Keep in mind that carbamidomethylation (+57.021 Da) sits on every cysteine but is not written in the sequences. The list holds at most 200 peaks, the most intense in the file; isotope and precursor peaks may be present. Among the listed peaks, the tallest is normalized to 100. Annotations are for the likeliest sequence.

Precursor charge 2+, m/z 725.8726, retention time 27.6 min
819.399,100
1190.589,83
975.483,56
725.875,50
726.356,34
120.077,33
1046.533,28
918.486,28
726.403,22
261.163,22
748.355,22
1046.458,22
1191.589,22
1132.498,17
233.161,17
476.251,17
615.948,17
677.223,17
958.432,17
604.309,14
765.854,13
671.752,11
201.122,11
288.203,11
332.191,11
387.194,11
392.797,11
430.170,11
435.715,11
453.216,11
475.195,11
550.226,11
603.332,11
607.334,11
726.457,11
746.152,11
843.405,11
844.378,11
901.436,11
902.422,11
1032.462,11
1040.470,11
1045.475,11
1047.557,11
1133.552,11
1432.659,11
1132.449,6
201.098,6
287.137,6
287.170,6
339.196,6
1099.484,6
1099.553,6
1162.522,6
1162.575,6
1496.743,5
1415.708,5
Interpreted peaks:
y7	748.355
y8	819.399
y9	918.486
y10	975.483
y11	1046.533
y12	1133.552
y13	1190.589
b2	261.163
b5	476.251
y9-NH3	901.436
a2	233.161
parent++	725.875
y13 iso1	1191.589
Sequence: FLGSAGVASATMNPK
Chance of being right: 0.99
Close rivals: n/a
Calculated monoisotopic mass: 1449.7286 Da
Precursor error: +1.4 ppm
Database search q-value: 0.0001
Source protein: Heat shock 70 protein (CEY00_Acc17454, A0A2R6QLT1)
Taxon: Actinidia chinensis
Stretches of unproven order: F1-L2, S9-K15

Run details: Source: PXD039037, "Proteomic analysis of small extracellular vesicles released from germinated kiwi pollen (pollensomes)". Derived from Actinidia chinensis. Sample details: material: extracellular vesicles from pollen; treatment: germinated pollen; medium: germination medium (10% sucrose, boric acid, calcium nitrate). Proteolytic enzyme: trypsin. Tandem mass spectra were obtained on TripleTOF 6600.